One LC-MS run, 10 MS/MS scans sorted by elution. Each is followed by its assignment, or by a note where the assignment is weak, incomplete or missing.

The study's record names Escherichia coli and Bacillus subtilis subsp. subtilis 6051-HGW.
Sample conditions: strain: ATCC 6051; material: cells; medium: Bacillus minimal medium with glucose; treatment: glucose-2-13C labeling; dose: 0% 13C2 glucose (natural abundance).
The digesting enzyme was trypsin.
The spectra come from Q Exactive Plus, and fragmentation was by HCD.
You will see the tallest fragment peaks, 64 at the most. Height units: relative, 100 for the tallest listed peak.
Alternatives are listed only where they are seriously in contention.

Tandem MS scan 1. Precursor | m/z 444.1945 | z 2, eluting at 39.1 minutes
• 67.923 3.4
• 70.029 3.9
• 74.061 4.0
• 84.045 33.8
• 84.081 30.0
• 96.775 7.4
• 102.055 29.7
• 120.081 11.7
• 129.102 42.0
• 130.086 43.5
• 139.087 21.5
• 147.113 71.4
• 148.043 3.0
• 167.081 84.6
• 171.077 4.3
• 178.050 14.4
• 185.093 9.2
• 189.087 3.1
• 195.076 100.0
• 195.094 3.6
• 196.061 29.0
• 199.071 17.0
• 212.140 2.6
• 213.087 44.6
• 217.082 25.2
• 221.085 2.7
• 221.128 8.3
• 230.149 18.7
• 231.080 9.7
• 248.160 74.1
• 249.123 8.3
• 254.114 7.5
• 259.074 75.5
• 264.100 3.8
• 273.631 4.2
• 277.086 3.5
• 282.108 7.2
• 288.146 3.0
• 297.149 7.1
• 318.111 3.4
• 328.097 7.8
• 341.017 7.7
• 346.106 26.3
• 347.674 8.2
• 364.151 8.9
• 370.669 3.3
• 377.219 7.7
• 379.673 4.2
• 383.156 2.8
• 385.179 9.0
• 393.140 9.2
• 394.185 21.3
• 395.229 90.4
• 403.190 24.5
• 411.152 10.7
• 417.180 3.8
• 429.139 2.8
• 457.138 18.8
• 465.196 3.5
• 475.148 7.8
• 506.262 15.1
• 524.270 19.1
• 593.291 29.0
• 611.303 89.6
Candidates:
1. EM(ox)SEFTK (confidence 0.99)
PTMs: oxidation on M2 | Order not shown by the fragments: none
Assigned peaks:
ion	m/z
imm T	74.061
imm E-H2O	84.045
imm K-NH3	84.081
a1	102.055
imm F	120.081
y1-H2O	129.102
y1-NH3	130.086
y1	147.113
internal SE-CO	189.087
internal SE-H2O	199.071
b2-CH4SO	213.087
internal SE	217.082
internal FT-CO	221.128
y2-H2O	230.149
y2	248.160
internal FT	249.123
b2-H2O	259.074
b2	277.086
y5-H2O++	297.149
b3-H2O	346.106
y6-CH4SO++	347.674
internal SEF	364.151
y6-H2O++	370.669
y3-H2O	377.219
y6++	379.673
y3	395.229
internal SEFT	465.196
b4-H2O	475.148
y4-H2O	506.262
y4	524.270
y5-H2O	593.291
y5	611.303

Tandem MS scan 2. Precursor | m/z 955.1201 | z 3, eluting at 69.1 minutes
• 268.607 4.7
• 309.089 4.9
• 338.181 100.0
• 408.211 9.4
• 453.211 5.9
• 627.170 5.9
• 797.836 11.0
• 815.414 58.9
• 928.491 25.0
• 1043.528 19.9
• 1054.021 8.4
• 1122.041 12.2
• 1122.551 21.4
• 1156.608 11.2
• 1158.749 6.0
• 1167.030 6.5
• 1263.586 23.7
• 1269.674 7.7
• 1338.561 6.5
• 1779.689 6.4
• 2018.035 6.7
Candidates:
1. GMMTTVHSYTNDQQILDLPHKDYR (confidence 0.90)
PTMs: none | Protein match: Glyceraldehyde-3-phosphate dehydrogenase 1 (gapA, P09124) | Order not shown by the fragments: G1-V6, H7-D12, P19-K21, Y23-R24
Assigned peaks:
ion	m/z
y2	338.181
y6++	408.211
y3	453.211
b14++	797.836
y6	815.414
y7	928.491
y8	1043.528
y18++	1122.041
y18++ isotope	1122.551
y9	1156.608
b22++	1263.586
y10	1269.674
b12	1338.561

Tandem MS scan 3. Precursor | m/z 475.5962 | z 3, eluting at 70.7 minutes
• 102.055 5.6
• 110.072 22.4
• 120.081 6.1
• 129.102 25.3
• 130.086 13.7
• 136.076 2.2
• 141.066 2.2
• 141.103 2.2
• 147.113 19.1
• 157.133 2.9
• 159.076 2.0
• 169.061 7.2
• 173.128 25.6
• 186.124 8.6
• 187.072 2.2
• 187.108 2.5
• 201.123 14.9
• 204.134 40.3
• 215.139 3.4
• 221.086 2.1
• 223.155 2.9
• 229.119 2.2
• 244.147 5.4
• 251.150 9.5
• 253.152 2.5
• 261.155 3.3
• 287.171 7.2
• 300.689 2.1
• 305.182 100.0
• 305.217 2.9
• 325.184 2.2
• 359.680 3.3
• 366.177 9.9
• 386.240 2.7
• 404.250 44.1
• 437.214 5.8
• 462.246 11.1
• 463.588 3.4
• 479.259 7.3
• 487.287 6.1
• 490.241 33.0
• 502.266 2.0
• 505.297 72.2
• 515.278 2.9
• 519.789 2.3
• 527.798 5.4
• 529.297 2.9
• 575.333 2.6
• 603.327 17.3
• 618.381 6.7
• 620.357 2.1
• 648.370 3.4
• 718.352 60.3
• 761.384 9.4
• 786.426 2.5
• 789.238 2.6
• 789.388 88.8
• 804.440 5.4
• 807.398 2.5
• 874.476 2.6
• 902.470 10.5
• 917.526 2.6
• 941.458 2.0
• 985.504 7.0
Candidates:
1. EGALHLDALTVTGK (confidence 0.99)
PTMs: none | Protein match: Dihydroxy-acid dehydratase (ilvD, P51785) | Order not shown by the fragments: A3-L4, D7-A8
Assigned peaks:
ion	m/z
a1	102.055
imm H	110.072
y1-H2O	129.102
y1-NH3	130.086
y1	147.113
a2	159.076
b2-H2O	169.061
internal TV-CO	173.128
y2-H2O	186.124
b2	187.072
y2-NH3	187.108
internal TV	201.123
y2	204.134
internal LT	215.139
internal LH-CO	223.155
internal LD	229.119
y5-H2O++	244.147
internal LH	251.150
y5++	253.152
y3-H2O	287.171
y6-H2O++	300.689
y3	305.182
b7-H2O++	359.680
internal HLD	366.177
y4-H2O	386.240
y4	404.250
internal HLDA	437.214
internal LHLD	479.259
y5-H2O	487.287
b5-H2O	490.241
b10-H2O++	502.266
y5	505.297
y10++	527.798
y11-H2O++	575.333
b6-H2O	603.327
y6	618.381
y13++	648.370
b7-H2O	718.352
b8-H2O	789.388
y8	804.440
b8	807.398
b9-H2O	902.470
y9	917.526

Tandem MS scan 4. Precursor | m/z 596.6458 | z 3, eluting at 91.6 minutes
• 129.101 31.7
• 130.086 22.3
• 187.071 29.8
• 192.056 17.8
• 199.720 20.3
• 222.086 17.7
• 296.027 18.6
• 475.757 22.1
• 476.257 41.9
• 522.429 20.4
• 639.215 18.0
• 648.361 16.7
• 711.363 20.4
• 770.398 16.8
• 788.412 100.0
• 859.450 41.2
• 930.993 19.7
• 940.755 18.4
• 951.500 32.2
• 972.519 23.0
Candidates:
1. GELSQGMILAGEADGVLK (confidence 0.60)
Assigned peaks:
ion	m/z
y1-H2O	129.101
y1-NH3	130.086
b2	187.071
y8-H2O	770.398
y8	788.412
y9	859.450
y10	972.519

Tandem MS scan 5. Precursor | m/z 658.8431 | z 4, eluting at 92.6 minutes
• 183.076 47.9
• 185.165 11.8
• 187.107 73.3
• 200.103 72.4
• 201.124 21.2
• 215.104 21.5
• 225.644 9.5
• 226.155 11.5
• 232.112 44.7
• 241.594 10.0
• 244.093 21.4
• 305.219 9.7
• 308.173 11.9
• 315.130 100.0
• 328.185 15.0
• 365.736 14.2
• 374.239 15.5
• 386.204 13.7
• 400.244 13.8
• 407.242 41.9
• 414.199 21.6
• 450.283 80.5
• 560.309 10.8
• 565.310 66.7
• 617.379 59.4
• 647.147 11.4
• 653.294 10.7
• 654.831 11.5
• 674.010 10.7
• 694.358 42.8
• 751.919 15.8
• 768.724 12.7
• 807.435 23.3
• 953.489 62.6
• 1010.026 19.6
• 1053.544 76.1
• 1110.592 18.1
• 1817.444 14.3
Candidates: none found

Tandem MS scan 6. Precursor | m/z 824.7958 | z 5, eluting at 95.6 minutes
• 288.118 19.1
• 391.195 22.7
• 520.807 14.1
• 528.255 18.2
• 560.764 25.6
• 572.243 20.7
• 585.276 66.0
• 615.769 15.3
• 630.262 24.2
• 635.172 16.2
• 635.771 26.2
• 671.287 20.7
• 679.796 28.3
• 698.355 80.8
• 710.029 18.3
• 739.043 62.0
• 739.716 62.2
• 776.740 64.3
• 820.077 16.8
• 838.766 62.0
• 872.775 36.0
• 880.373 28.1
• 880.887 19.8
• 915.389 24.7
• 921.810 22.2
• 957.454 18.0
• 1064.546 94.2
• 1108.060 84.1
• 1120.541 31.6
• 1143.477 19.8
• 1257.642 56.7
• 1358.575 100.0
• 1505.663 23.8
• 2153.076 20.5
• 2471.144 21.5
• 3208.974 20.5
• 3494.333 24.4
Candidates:
1. VGAQNMHFEESGAFTGEISPVALKDLGVDYC(cam)VIGHSER (confidence 0.90)
PTMs: carbamidomethylation on C31 | Protein match: Triosephosphate isomerase (tpiA, P27876) | Order not shown by the fragments: V1-E10, G12-A13, G16-E17, P20-D29, C31-V32, S36-R38
Assigned peaks:
ion	m/z
internal TGE	288.118
y3	391.195
y4	528.255
y9++	560.764
b10++	572.243
y5	585.276
b11++	615.769
b12-NH3++	635.771
b13-NH3++	671.287
b13++	679.796
y6	698.355
y19+++	710.029
y20+++	739.043
y21+++	776.740
y23+++	838.766
y8	957.454
y19++	1064.546
y20++	1108.060
y9	1120.541
b10	1143.477
y23++	1257.642
b13	1358.575
b14	1505.663

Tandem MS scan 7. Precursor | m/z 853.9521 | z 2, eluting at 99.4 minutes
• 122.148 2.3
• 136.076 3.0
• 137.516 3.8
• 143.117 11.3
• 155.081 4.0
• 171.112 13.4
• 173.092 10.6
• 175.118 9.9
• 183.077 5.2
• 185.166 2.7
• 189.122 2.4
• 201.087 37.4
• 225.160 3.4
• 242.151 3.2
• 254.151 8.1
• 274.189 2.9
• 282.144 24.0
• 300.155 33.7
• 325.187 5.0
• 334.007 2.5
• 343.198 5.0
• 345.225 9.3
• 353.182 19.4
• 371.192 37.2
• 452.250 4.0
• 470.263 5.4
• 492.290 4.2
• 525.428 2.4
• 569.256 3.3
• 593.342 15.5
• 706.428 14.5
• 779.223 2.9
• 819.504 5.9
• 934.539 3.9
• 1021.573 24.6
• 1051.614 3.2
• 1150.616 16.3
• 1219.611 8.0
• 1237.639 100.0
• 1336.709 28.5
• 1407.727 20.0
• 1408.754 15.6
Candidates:
1. EAVAVSESDILTFAVR (confidence 0.99)
PTMs: none | Protein match: Thiazole synthase (thiG, O31618) | Order not shown by the fragments: E1-A2
Assigned peaks:
ion	m/z
internal AV-CO	143.117
internal AV	171.112
a2	173.092
y1	175.118
b2-H2O	183.077
b2	201.087
internal AVA	242.151
y2	274.189
b3-H2O	282.144
b3	300.155
a4	343.198
y3	345.225
b4-H2O	353.182
b4	371.192
b5-H2O	452.250
b5	470.263
y4	492.290
y5	593.342
y6	706.428
y7	819.504
y8	934.539
y9	1021.573
y10	1150.616
y11-H2O	1219.611
y11	1237.639
y12	1336.709
y13	1407.727

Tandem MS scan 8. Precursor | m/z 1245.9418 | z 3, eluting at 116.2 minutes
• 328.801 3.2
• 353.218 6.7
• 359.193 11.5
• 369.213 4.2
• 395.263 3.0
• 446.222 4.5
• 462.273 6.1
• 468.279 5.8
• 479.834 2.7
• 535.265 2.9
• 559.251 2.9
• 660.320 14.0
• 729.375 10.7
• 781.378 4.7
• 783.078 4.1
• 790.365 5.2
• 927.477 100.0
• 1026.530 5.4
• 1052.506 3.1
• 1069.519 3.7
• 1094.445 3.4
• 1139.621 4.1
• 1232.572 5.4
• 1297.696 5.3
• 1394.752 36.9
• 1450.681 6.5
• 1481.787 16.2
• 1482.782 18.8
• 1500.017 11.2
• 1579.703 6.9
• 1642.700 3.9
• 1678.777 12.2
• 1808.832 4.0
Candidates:
1. MVLDRNPENYFAEVEQATFSPGTLVPGIDVSPDK (confidence 0.90)
PTMs: none | Protein match: Vegetative catalase (katA, P26901) | Order not shown by the fragments: M1-N6, P7-N9, F11-A12, E15-F19, G22-T23, P26-I28, D29-V30, P32-K34
Assigned peaks:
ion	m/z
y3	359.193
internal PGTL	369.213
y4	446.222
internal PGTLV	468.279
b9++	535.265
y6	660.320
b6	729.375
b13++	790.365
y9	927.477
y10	1026.530
b9	1069.519
y11	1139.621
b10	1232.572
y13	1297.696
y14	1394.752
b12	1450.681
y15	1481.787
y15 isotope	1482.782
b13	1579.703
b14	1678.777

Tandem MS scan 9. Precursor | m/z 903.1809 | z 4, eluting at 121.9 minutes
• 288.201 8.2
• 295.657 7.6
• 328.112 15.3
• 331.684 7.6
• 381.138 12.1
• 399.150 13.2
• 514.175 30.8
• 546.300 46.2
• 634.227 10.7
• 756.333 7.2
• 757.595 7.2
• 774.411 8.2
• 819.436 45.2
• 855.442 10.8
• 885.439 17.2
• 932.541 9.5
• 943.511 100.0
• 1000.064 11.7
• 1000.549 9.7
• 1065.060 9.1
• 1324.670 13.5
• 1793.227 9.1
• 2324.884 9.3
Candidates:
1. (pyro)-QDTADSTPYDEEFEIPYRPNLNVISALMEIR (confidence 0.90)
PTMs: cyclisation to pyroglutamate on the N-terminus | Protein match: Succinate dehydrogenase iron-sulfur subunit (sdhB, P08066) | Order not shown by the fragments: Q1-T3, S6-Y9, D10-E14, P16-I24, S25-E29, I30-R31
Assigned peaks:
ion	m/z
y2	288.201
b3	328.112
b4-H2O	381.138
b4	399.150
b5	514.175
y7	819.436
y16++	943.511
y17++	1000.064
y22++	1324.670

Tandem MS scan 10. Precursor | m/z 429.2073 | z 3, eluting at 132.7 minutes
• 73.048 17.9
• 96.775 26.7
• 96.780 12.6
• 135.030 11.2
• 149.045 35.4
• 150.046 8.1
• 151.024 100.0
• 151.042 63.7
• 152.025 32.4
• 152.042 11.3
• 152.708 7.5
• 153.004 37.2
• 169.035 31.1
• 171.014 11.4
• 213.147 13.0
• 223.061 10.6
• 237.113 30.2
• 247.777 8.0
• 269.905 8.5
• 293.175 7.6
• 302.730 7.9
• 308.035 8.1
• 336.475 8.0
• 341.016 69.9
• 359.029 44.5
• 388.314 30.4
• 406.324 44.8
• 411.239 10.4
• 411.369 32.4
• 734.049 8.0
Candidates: no reliable match